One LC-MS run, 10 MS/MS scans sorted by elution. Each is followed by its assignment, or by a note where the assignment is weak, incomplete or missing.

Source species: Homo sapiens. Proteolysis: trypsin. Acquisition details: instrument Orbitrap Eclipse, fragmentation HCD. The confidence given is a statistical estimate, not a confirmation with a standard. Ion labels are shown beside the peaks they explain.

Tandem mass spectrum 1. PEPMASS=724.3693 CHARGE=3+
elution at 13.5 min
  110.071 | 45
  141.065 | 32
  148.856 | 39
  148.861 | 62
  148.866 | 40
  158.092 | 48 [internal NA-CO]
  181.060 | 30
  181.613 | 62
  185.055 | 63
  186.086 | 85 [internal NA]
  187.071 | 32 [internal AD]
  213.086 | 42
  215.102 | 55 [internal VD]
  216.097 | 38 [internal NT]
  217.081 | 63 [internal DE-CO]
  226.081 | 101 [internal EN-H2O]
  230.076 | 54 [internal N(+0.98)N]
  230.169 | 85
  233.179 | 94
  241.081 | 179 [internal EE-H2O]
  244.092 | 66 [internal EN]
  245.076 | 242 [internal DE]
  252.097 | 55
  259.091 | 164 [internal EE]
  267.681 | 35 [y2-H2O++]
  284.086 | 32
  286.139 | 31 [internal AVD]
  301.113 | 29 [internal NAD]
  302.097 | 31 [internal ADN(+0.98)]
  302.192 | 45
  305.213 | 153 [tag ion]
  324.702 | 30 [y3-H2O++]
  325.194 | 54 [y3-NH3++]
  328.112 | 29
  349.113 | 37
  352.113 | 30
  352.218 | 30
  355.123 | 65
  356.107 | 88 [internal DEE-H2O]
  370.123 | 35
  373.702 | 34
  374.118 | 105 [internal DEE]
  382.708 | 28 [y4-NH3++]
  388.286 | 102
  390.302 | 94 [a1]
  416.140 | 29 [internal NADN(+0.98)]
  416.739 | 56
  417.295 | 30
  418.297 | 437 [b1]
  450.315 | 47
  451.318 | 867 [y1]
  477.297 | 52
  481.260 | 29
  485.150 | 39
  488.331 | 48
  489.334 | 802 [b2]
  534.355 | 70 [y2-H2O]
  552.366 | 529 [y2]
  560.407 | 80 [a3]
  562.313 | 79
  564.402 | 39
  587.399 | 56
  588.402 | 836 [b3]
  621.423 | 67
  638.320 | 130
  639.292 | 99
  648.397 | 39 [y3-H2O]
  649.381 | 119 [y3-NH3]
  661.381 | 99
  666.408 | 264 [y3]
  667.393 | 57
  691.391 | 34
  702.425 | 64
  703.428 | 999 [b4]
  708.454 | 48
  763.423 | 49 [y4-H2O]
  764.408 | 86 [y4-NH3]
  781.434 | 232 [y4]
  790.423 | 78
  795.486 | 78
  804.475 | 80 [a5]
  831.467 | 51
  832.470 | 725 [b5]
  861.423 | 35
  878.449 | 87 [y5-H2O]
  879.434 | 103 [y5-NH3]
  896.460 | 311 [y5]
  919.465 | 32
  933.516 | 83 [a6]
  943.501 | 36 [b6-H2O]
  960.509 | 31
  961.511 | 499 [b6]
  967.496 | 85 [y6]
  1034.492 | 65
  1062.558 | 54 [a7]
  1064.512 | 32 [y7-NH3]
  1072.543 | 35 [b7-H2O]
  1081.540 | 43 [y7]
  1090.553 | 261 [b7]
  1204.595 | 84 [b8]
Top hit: (+304.21)-LAVDEEENADN(+0.98)NTK(+304.21)
How sure: 0.85
Close rivals: (+304.21)-LAVDEEENADNN(+0.98)TK(+304.21) [0.10]
Too few site-determining ions to place the modification firmly.
Elemental formula: C78[13C]14H149N19[15N]4O36
Theoretical neutral mass: 2170.0887 Da
Explained intensity: 79%
Cleavages seen: 13 of 13

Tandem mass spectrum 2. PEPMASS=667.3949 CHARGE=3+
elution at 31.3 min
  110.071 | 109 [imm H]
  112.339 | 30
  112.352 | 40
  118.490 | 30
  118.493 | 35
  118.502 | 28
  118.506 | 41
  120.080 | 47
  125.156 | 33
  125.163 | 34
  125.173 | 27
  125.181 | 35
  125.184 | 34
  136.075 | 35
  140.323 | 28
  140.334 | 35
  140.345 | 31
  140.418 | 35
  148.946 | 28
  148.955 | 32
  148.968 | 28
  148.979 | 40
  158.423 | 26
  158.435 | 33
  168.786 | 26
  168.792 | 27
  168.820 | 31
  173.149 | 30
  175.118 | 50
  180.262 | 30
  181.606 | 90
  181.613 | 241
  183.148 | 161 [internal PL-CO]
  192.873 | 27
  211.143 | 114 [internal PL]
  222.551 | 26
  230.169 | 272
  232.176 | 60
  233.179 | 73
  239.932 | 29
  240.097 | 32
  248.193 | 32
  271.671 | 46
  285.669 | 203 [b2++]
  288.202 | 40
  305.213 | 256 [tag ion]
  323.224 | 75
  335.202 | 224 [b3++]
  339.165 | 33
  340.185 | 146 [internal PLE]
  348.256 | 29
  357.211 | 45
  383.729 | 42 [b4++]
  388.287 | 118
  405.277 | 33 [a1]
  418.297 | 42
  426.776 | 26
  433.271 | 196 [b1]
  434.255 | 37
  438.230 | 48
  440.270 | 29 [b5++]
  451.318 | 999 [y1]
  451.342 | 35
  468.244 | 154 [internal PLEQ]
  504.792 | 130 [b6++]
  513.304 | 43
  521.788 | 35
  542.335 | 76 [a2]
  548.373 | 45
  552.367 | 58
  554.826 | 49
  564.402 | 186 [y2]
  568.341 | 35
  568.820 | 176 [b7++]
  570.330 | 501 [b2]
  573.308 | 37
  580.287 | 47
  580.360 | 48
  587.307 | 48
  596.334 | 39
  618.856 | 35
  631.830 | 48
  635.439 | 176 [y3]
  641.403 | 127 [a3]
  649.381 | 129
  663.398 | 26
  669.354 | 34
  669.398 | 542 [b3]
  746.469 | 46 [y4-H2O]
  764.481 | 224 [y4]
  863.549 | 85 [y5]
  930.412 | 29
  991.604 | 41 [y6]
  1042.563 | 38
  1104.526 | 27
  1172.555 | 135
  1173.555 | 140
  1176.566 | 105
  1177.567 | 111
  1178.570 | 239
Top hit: (+304.21)-QHVPLEQVEALK(+304.21) via the M+1 peak
How sure: 0.90
Elemental formula: C78[13C]14H153N19[15N]4O25
Theoretical neutral mass: 1998.1759 Da
Explained intensity: 55%
Cleavages seen: 11 of 11

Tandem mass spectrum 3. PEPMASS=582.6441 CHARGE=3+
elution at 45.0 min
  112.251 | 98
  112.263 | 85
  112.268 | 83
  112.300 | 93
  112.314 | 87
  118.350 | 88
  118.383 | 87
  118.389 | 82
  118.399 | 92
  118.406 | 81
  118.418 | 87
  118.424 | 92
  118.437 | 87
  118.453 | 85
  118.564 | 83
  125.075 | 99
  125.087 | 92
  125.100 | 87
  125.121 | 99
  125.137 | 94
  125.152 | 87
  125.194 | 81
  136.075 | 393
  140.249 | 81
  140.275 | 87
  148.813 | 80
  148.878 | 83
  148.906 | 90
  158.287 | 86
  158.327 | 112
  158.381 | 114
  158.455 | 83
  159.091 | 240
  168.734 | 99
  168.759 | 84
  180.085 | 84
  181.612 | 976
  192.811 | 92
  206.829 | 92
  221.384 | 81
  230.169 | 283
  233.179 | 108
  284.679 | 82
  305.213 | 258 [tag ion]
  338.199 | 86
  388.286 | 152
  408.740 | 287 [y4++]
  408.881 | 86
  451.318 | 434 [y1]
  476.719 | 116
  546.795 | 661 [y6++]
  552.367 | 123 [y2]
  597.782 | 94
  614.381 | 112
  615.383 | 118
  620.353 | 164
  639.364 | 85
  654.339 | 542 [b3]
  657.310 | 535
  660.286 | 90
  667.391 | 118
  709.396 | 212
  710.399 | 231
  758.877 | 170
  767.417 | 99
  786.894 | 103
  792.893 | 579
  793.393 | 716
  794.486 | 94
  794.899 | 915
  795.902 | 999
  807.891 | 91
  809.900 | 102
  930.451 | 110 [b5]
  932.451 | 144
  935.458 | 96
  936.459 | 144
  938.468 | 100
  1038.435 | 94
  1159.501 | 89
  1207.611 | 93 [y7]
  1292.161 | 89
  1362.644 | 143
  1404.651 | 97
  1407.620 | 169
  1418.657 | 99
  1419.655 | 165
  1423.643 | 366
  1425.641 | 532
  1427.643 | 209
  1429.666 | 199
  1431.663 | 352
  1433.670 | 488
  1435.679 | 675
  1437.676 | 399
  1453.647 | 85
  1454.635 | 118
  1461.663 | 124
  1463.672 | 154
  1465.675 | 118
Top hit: (+304.21)-SFDFEIETK(+304.21) plus a sodium ion in place of a proton (+21.982 Da), site not determined
How sure: 0.30

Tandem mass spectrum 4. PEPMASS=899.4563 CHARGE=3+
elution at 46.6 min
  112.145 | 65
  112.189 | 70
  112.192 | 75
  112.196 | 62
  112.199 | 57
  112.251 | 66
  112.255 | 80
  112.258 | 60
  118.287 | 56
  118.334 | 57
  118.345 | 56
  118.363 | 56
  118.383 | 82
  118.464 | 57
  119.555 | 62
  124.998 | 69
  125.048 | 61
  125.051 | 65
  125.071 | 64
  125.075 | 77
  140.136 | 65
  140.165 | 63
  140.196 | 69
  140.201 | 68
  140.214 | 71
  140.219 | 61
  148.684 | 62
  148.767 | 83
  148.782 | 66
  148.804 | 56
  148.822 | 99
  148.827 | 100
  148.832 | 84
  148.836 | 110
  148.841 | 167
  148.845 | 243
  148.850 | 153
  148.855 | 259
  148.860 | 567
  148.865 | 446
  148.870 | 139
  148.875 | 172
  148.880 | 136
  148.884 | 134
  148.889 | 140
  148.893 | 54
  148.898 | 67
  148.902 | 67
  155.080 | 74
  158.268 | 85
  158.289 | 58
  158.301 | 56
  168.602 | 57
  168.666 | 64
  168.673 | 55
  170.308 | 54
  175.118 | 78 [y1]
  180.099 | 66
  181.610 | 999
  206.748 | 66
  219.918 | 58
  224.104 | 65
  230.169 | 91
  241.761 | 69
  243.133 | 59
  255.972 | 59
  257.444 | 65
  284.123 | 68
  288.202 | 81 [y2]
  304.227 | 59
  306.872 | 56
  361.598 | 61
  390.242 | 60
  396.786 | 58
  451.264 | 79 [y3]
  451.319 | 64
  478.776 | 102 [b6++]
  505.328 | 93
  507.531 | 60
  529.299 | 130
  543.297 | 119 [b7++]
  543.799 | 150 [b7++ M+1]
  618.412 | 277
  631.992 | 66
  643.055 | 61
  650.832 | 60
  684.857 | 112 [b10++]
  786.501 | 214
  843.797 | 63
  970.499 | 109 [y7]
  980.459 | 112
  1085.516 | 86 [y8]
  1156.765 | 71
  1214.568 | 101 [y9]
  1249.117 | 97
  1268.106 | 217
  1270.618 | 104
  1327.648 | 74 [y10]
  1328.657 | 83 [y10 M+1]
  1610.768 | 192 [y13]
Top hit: (+304.21)-RPTPAEEPGELEDNYLEYLR via the M+1 peak
How sure: 0.90
Elemental formula: C113[13C]7H184N28[15N]2O40
Theoretical neutral mass: 2694.3462 Da
Explained intensity: 13%
Cleavages seen: 9 of 19

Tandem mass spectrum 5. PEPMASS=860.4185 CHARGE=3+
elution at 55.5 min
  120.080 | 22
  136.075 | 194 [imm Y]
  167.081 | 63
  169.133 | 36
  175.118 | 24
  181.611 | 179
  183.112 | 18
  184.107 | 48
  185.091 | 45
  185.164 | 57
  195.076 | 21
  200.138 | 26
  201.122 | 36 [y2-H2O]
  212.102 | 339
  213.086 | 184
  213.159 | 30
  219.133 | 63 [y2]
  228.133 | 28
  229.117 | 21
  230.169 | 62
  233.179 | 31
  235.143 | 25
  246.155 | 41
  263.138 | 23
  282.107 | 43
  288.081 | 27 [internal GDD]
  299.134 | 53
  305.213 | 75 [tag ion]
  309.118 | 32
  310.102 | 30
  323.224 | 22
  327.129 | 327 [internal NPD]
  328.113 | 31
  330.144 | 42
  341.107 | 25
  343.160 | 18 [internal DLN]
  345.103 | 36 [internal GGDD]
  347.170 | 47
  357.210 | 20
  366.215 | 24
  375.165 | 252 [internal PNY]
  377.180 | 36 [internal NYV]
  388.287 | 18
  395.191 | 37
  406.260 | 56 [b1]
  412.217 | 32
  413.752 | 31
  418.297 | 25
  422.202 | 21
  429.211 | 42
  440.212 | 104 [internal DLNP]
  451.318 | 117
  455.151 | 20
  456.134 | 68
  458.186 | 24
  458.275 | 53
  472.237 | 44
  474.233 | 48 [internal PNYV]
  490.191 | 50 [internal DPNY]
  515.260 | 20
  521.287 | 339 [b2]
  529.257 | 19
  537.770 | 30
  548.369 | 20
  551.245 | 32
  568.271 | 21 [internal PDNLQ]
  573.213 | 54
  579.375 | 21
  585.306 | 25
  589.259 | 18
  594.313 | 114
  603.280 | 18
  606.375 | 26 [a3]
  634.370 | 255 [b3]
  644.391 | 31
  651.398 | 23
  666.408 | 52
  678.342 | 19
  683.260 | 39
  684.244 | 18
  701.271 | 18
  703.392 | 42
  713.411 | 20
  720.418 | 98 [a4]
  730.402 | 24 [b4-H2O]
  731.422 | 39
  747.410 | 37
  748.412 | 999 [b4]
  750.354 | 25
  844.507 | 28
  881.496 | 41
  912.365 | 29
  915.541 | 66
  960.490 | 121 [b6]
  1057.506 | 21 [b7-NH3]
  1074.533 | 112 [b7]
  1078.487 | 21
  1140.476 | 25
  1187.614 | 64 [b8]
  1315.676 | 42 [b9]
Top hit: (+304.21)-TDLNPDNLQGGDDLDPNYVLS
How sure: 0.90
Elemental formula: C104[13C]7H172N26[15N]2O42
Theoretical neutral mass: 2578.2359 Da
Explained intensity: 52%
Cleavages seen: 9 of 20

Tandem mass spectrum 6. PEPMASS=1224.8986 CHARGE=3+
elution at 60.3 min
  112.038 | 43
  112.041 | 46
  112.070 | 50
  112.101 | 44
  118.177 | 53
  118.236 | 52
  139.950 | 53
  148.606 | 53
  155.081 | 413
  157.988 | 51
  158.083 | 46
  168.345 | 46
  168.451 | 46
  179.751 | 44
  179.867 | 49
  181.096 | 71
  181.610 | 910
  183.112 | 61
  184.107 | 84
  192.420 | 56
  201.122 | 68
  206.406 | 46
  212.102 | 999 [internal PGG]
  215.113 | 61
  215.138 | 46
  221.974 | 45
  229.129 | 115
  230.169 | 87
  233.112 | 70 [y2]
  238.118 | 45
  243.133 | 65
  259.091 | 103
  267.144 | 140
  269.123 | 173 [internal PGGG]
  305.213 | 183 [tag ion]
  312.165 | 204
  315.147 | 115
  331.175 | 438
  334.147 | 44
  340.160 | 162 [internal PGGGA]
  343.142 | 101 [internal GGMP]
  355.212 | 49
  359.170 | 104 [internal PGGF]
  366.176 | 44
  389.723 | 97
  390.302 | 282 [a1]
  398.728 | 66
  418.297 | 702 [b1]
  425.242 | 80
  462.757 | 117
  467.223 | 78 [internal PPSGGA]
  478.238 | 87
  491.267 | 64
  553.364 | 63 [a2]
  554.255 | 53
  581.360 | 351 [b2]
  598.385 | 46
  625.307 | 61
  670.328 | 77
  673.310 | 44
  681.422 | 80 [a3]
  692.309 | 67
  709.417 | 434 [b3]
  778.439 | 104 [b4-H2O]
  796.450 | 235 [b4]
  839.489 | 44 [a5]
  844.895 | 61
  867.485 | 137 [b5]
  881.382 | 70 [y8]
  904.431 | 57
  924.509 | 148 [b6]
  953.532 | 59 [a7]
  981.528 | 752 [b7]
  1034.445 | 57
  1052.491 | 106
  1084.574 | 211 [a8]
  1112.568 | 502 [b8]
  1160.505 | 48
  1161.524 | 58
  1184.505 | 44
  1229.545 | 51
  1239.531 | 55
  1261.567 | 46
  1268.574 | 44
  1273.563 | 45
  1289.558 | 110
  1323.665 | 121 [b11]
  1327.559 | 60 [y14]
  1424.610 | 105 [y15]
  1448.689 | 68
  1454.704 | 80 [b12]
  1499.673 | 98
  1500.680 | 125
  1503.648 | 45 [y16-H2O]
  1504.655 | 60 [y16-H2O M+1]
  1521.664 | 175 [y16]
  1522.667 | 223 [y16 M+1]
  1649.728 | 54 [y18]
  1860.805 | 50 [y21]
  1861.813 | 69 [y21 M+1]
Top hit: (+304.21)-LYQSAGGMPGGMPGGFPGGGAPPSGGASSGPTIEEVD plus a sodium ion in place of a proton (+21.982 Da), site not determined
How sure: 0.40

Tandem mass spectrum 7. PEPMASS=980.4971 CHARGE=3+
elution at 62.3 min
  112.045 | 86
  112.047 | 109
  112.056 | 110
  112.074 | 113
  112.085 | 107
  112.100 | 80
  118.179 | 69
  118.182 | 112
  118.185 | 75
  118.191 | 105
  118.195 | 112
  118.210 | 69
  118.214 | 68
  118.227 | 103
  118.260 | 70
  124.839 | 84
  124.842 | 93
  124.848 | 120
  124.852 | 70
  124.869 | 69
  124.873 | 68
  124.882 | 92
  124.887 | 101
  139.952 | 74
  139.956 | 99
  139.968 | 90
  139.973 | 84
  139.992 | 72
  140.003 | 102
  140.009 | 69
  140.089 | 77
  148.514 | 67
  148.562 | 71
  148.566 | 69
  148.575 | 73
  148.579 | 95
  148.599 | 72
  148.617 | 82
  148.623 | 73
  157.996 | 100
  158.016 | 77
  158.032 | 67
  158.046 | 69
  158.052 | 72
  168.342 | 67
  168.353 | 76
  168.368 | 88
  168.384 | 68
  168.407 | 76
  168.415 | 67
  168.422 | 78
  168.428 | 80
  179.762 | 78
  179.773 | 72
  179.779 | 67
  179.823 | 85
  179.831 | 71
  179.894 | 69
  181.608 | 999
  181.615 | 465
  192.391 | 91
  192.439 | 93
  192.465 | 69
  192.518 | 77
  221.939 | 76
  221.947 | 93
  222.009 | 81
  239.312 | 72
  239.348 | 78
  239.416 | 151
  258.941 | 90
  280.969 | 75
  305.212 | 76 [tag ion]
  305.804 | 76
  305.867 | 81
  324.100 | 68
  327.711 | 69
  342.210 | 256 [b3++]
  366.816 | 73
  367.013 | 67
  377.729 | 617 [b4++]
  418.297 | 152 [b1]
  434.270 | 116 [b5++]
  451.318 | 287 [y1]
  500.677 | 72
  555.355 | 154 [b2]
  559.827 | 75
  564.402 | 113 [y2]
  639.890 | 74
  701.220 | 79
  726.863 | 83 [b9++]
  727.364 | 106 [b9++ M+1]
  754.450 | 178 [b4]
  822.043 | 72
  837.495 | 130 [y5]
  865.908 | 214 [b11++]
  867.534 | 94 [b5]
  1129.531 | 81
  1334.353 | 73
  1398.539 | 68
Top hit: (+304.21)-IHQALYC(+57.02)FDYDLEESGEIK(+304.21) via the M+1 peak
How sure: 0.99
Elemental formula: C120[13C]14H202N26[15N]4O41S
Theoretical neutral mass: 2937.4716 Da
Explained intensity: 24%
Cleavages seen: 10 of 18

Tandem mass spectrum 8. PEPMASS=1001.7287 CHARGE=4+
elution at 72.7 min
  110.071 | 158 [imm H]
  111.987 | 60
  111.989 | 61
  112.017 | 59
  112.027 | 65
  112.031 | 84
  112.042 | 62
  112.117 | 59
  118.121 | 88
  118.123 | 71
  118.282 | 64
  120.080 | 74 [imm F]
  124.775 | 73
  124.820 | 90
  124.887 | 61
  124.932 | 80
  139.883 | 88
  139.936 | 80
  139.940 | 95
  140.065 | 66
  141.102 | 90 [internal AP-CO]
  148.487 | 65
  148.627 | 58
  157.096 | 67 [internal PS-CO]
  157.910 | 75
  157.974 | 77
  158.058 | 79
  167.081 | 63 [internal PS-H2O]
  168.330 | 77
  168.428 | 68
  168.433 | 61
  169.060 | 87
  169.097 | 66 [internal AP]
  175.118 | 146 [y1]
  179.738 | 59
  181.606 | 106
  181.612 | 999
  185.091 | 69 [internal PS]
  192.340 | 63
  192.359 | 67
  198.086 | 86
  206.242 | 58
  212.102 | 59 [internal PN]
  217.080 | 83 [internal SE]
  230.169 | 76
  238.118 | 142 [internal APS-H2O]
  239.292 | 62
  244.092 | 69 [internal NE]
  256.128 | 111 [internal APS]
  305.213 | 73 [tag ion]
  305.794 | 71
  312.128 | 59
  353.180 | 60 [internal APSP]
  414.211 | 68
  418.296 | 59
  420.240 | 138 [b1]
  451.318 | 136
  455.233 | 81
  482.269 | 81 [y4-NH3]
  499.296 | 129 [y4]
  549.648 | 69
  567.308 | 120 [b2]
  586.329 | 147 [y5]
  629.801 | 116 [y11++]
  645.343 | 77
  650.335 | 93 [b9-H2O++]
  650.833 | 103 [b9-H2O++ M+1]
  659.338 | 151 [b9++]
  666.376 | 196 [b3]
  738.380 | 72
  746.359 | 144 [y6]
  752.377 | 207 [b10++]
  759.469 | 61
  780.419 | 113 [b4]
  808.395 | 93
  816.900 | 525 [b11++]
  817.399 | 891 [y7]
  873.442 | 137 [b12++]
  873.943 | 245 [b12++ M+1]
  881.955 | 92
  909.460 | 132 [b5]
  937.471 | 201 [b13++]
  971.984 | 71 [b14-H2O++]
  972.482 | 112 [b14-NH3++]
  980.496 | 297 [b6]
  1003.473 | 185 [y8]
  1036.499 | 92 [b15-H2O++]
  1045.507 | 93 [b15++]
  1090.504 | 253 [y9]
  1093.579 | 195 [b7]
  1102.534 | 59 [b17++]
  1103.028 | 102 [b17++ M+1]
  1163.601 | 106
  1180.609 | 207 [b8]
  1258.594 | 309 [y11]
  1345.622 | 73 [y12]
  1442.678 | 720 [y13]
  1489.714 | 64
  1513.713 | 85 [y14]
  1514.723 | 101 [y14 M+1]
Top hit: (+304.21)-DFVNEAISHWELQSEGGQSAAPSPASWAC(+57.02)SPNLR via the M+1 peak
How sure: 0.99
Elemental formula: C168[13C]7H261N47[15N]2O57S
Theoretical neutral mass: 4001.8927 Da
Explained intensity: 64%
Cleavages seen: 26 of 33

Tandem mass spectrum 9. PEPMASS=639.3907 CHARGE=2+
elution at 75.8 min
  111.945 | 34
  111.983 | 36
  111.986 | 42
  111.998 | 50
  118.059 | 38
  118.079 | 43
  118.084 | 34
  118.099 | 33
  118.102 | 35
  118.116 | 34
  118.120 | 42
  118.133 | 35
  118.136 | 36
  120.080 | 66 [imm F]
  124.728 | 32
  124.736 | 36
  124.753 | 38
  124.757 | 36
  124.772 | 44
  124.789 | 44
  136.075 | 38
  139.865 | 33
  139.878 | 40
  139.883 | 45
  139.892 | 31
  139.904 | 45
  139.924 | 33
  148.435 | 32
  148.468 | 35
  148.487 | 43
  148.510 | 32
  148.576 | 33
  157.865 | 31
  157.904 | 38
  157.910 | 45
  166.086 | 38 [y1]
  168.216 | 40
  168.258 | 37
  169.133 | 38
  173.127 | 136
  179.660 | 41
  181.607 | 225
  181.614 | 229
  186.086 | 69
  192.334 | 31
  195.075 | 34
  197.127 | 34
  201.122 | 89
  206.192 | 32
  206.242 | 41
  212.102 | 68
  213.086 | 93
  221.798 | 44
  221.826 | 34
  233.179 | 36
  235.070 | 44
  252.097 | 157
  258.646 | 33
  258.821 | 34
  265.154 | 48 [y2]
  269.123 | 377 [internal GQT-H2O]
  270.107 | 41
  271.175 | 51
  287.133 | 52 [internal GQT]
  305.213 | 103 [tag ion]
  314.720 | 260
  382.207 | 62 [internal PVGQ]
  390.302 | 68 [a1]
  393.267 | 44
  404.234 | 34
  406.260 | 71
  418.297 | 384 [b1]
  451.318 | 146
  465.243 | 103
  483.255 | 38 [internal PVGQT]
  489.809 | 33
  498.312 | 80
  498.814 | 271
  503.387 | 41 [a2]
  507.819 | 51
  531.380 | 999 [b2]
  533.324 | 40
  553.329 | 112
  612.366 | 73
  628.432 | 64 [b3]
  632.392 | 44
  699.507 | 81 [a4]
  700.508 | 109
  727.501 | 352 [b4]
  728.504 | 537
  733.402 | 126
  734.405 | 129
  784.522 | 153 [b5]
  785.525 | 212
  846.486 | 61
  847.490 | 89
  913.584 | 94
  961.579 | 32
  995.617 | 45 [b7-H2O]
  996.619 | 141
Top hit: (+304.21)-LLPVGQTVF
How sure: 0.99
Elemental formula: C55[13C]7H101N11[15N]2O15
Theoretical neutral mass: 1276.7716 Da
Explained intensity: 34%
Cleavages seen: 7 of 8

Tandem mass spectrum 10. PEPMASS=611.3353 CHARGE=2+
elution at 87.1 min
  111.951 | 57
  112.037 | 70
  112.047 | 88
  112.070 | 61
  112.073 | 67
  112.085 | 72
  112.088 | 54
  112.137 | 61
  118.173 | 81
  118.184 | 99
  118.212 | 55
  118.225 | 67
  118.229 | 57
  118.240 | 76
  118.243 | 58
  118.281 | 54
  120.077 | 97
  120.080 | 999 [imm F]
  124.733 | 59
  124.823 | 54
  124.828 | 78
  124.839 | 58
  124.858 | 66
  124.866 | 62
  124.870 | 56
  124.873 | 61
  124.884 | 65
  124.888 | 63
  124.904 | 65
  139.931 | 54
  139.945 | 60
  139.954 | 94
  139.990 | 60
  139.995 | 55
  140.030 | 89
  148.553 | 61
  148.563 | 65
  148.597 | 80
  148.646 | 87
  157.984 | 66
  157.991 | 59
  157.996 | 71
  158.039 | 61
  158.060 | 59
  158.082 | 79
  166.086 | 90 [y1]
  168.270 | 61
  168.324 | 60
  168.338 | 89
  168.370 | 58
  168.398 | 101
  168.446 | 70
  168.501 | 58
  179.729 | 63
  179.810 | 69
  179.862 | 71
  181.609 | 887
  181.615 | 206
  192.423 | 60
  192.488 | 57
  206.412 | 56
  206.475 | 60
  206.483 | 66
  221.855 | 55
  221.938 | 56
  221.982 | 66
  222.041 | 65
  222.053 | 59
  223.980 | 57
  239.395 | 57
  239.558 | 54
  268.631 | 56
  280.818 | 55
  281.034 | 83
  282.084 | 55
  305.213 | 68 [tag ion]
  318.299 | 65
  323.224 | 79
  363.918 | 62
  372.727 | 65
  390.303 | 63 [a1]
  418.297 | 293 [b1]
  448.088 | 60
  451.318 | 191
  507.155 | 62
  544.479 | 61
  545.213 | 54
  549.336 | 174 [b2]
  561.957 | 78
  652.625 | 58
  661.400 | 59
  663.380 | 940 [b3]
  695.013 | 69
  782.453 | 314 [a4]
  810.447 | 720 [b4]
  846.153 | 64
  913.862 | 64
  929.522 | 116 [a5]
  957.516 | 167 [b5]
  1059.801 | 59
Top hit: (+304.21)-LMNFFVF
How sure: 0.95
Elemental formula: C55[13C]7H89N9[15N]2O12S
Theoretical neutral mass: 1220.6588 Da
Explained intensity: 36%
Cleavages seen: 6 of 6